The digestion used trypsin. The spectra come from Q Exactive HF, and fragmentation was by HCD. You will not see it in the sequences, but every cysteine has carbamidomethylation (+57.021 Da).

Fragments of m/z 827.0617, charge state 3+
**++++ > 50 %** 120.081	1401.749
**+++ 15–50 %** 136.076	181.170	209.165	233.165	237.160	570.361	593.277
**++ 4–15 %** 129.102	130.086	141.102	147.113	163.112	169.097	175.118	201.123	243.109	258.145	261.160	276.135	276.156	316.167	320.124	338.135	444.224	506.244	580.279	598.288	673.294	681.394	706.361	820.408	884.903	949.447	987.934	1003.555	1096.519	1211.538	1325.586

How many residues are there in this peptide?
Residues: 21.

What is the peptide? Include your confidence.
1. FISSYLPAFQNDFENLSTEEK | 0.99

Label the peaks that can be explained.
120.081 imm. F, 129.102 y1-18, 130.086 y1-17, 136.076 imm. Y, 141.102 PA-28 internal, 147.113 y1, 169.097 PA internal, 201.123 IS internal, 233.165 a2, 243.109 QN internal, 258.145 y2-18, 261.160 b2, 276.135 FQ internal, 276.156 y2, 316.167 PAF internal, 320.124 SSY-18 internal, 338.135 SSY internal, 444.224 PAFQ internal, 506.244 y4, 580.279 b5-18, 593.277 y5, 598.288 b5, 673.294 PAFQND internal, 706.361 y6, 820.408 y7, 884.903 y15^2, 949.447 y8, 1096.519 y9, 1211.538 y10, 1325.586 y11

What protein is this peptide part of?
Choline kinase alpha (CHKA, P35790), residues 378 to 398.

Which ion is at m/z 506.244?
The ion observed at m/z 506.244 is y4. It represents the last 4 residues (TEEK), charge 1+.

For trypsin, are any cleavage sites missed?
Zero.